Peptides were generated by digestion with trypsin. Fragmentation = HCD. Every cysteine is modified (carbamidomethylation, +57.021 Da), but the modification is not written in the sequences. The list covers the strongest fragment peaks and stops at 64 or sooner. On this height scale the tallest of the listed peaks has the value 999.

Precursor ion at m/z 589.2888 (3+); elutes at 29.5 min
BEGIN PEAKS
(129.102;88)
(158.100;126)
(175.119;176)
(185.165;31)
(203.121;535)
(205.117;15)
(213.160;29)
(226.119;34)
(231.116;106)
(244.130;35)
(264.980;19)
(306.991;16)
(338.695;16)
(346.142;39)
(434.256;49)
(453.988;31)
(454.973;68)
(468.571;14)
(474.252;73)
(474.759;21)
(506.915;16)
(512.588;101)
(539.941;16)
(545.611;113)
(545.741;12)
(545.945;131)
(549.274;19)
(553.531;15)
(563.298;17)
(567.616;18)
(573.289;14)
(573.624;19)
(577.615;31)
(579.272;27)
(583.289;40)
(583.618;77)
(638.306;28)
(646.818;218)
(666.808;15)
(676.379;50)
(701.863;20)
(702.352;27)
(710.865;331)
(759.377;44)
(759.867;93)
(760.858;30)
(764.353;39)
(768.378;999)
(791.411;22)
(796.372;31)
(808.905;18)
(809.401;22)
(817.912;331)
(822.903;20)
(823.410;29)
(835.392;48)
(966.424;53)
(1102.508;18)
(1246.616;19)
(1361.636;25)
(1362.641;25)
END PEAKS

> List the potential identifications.
MVDKDTERDIEMKR
Confidence: confident

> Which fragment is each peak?
175.12 (y1), 203.12 (a2), 231.12 (b2), 244.13 (int(DK)), 338.70 (y5++), 346.14 (b3), 434.26 (y3), 512.59 (y12+++), 545.61 (y13+++), 545.74 (b9++), 545.95 (y13+++ iso1), 563.30 (y4), 583.29 (precursor-H2O+++), 583.62 (precursor-NH3+++), 638.31 (y10-NH3++), 646.82 (y10++), 666.81 (b11++), 676.38 (y5), 701.86 (y11-H2O++), 702.35 (y11-NH3++), 710.87 (y11++), 759.38 (y12-H2O++), 759.87 (y12-NH3++), 768.38 (y12++), 791.41 (y6), 796.37 (b13++), 808.91 (y13-H2O++), 809.40 (y13-NH3++), 817.91 (y13++)